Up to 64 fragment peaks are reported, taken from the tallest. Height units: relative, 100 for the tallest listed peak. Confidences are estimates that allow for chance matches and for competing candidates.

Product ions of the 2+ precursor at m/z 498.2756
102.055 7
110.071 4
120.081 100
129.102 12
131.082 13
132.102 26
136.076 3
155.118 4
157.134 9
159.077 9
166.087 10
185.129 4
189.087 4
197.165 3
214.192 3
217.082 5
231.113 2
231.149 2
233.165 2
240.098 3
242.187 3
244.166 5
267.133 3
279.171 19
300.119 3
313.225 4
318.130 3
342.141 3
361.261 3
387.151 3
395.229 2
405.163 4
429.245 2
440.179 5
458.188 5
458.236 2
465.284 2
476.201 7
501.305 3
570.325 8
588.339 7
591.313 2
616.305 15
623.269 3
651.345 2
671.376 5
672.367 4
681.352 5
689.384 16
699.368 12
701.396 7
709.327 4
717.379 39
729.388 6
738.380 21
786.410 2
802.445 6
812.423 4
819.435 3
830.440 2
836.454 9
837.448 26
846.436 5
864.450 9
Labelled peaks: y1 = 132.10, y2 = 279.17, b2 = 242.19, b3 = 313.23, b5 = 501.31, b6 = 588.34, b7 = 717.38, b8 = 864.45, b6-H2O = 570.33, b7-H2O = 699.37, b8-H2O = 846.44, a2 = 214.19, a7 = 689.38, a8 = 836.45, internal AS-CO = 131.08, internal IA-CO = 157.13, internal AS = 159.08, internal IA = 185.13, internal ST = 189.09, internal SE = 217.08, internal TSE-H2O = 300.12, internal TSE = 318.13, internal STSE = 405.16, immonium E = 102.06, immonium F = 120.08
Ranking:
1) KIASTSEFL	confident
Calculated mass: 994.5335 Da
Share of listed intensity explained: 61%
Bonds covered: 6 of 8
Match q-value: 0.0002
From protein: Phosphatidylinositol 4-phosphate 3-kinase C2 domain-containing subunit alpha (PIK3C2A, O00443)
Position in protein: 229-237
Protein's organism: Homo sapiens
Observed mass: 994.537 Da

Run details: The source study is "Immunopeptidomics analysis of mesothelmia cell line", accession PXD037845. organism=Homo sapiens. The samples were not digested with a protease. The instrument used was Orbitrap Fusion.